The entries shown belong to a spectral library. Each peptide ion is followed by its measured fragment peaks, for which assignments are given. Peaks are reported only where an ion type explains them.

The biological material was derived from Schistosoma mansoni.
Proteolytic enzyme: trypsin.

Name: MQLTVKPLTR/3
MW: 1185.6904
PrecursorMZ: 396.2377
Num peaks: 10
84.044 10 imm. Q-NH3
84.082 45 imm. K-NH3
86.097 96 imm. L/I
112.087 12 imm. R-NH3
175.119 63 y1
260.106 13 b2
486.304 100 y4
614.401 28 y5
713.468 14 y6
814.513 21 y7
Confidence: 99%